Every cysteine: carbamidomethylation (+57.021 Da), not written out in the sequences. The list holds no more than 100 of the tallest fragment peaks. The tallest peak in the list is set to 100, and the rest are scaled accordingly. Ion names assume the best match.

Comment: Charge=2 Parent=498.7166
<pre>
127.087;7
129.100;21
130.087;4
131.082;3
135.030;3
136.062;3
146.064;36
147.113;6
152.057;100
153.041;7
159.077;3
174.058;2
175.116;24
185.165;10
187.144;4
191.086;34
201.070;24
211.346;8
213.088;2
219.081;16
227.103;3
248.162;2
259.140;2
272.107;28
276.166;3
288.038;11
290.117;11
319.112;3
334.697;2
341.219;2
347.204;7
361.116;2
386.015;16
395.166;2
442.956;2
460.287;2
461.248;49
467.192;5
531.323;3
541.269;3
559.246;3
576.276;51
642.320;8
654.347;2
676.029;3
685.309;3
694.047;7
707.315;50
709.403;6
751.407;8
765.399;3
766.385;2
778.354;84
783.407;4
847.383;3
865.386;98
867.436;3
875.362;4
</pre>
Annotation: 131.082 -> int(SA-CO), 159.077 -> int(SA), 191.086 -> a2, 201.070 -> b2-H2O, 219.081 -> b2, 259.140 -> y2-NH3, 272.107 -> b3-H2O, 276.166 -> y2, 290.117 -> b3, 347.204 -> y3, 361.116 -> int(MDN), 461.248 -> y4, 559.246 -> y5-NH3, 576.276 -> y5, 707.315 -> y6, 778.354 -> y7, 847.383 -> y8-H2O, 865.386 -> y8
Peptide: MSAMDNATR
Confidence: confident, 99%
Modifications: none
Chemical formula: C37H65N13O15S2
Calculated mass: 995.4165 Da
Error: +2.2 ppm
Bond coverage: 7 of 8
Protein's organism: Brucella abortus
Order not fixed by the main ion series: T8-R9

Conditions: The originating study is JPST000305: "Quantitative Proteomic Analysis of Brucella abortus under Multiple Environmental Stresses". Species of origin: Brucella abortus. Experimental condition: strain: 104-M; material: cells. Enzyme: trypsin. Run on Q Exactive.